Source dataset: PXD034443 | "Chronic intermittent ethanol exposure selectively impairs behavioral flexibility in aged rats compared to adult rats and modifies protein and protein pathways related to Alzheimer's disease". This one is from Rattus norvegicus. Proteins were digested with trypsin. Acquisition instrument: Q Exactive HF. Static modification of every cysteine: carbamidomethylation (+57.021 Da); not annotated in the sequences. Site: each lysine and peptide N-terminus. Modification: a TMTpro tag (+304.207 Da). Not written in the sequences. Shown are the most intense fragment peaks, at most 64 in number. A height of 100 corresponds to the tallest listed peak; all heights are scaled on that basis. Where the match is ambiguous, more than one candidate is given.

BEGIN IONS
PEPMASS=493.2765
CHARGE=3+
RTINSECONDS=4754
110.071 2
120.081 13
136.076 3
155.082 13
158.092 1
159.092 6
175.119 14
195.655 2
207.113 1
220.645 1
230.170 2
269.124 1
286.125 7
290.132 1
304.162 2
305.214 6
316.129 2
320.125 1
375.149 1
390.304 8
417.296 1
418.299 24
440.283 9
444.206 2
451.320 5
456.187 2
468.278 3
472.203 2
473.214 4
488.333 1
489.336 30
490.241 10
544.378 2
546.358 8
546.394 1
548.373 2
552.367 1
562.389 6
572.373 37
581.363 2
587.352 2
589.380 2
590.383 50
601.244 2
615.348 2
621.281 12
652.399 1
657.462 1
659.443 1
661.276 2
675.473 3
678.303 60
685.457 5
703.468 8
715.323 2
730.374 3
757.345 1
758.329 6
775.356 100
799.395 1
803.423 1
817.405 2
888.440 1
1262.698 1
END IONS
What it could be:
- IATLPGMWER (prob. 0.99)
Modified residues: only the fixed ones; Share of listed intensity explained: 81%; Bonds covered: 9 of 9; Neutral mass: 1476.808 Da; Stretches of unproven order: none
Fragment annotation:
* 175.12 = y1 +R
* 304.16 = y2 +E
* 490.24 = y3 +W
* 621.28 = y4 +M
* 678.30 = y5 +G
* 775.36 = y6 +P
* 888.44 = y7 +L
* 418.30 = b1 +I
* 489.34 = b2 +A
* 590.38 = b3 +T
* 703.47 = b4 +L
* 158.09 = y1-NH3
* 473.21 = y3-NH3
* 661.28 = y5-NH3
* 757.35 = y6-H2O
* 758.33 = y6-NH3
* 572.37 = b3-H2O
* 685.46 = b4-H2O
* 390.30 = a1
* 562.39 = a3
* 675.47 = a4
* 155.08 = internal PG
* 316.13 = internal WE
* 375.15 = internal GMW
* 472.20 = internal PGMW
* 601.24 = internal PGMWE
* 159.09 = imm W
* 305.21 = whole tag